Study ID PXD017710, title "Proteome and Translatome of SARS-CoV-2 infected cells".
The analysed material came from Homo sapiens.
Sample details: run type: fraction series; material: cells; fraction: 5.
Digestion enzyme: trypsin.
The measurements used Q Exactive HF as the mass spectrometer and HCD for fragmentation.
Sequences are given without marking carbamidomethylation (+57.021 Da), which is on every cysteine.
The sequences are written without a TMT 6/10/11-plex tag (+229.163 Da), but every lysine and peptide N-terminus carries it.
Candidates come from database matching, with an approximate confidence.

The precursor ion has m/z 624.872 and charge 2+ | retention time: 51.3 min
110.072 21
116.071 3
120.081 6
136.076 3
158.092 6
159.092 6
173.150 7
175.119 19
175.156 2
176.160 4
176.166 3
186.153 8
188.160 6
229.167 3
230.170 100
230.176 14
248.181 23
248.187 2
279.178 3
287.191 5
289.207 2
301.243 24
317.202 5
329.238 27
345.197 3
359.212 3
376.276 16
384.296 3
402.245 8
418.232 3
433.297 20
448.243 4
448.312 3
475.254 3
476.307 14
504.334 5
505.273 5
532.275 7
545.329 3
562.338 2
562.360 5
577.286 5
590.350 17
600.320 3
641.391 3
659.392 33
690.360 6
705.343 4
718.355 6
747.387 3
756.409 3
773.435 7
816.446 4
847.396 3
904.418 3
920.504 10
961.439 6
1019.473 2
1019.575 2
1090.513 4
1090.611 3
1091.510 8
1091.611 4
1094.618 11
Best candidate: VFNPEGK, probability 99%
Modified residues: only the fixed ones
Chemical formula: C52[13C]8H95N11[15N]2O15
Theoretical neutral mass: 1247.7280 Da
Intensity explained: 52%
Cleavages seen: 6 of 6
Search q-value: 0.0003
Taxon: Homo sapiens
Measured neutral mass: 1247.729 Da
Fragment annotation: 376.276: y1; 433.297: y2; 562.338: y3; 659.392: y4; 773.435: y5; 920.504: y6; 329.238: b1; 476.307: b2; 590.350: b3; 816.446: b5; 756.409: y5-NH3; 301.243: a1; 448.312: a2; 562.360: a3; 120.081: Imm-F; 230.170: tag ion